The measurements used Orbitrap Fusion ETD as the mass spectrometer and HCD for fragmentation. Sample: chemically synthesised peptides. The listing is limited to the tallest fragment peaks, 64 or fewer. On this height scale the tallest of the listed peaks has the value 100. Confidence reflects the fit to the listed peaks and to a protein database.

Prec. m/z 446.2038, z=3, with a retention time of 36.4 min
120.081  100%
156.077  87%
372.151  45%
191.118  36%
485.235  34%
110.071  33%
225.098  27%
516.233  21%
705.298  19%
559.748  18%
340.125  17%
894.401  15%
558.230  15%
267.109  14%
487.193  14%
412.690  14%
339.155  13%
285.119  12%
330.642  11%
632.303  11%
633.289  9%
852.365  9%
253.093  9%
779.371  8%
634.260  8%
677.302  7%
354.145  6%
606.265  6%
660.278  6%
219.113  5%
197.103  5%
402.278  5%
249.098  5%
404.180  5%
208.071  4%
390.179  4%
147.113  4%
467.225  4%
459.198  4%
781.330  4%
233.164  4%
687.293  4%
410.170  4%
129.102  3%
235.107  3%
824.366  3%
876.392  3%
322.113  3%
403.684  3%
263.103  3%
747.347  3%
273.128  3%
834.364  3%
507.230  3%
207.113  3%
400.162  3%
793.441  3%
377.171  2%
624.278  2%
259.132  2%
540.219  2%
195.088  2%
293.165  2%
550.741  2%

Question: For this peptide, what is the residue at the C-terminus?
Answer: H (histidine).

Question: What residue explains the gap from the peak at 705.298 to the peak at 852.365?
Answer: The match is phenylalanine (F): gap 147.067, residue mass 147.068.

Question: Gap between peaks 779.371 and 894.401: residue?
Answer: For a gap of 115.030, the match is aspartate (D), with residue mass 115.027.

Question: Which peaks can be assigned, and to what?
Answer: 110.07 [imm. H]; 120.08 [imm. F]; 156.08 [y1]; 191.12 [a2]; 197.10 [int SH-CO]; 207.11 [int FS-CO]; 219.11 [b2]; 225.10 [int SH]; 235.11 [int FS]; 253.09 [int HD]; 263.10 [int DF]; 267.11 [y2-H2O]; 285.12 [y2]; 322.11 [int SHD-H2O]; 340.13 [int SHD]; 354.15 [y3-H2O]; 372.15 [y3]; 400.16 [int HDF]; 410.17 [int DFF]; 467.23 [y4-H2O]; 485.24 [y4]; 487.19 [int FSHD]; 507.23 [y8-H2O^2+]; 516.23 [y8^2+]; 540.22 [b5-H2O]; 550.74 [y9-H2O^2+]; 558.23 [b5]; 559.75 [y9^2+]; 624.28 [y10-H2O^2+]; 632.30 [y5]; 633.29 [y10^2+]; 677.30 [a6]; 687.29 [b6-H2O]; 705.30 [b6]; 779.37 [y6]; 824.37 [a7]; 834.36 [b7-H2O]; 852.37 [b7]; 876.39 [y7-H2O]; 894.40 [y7]

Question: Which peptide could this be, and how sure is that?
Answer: AFSHDFFLSEH
Assignment confidence: 99%

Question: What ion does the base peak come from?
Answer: At m/z 120.081: imm. F, corresponding to the immonium ion of phenylalanine.

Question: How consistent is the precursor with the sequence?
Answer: We calculate m/z 446.2034, so the error is +0.9 ppm.

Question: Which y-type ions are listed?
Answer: y1, y2, y3, y4, y5, y6, y7, y8, y9 and y10.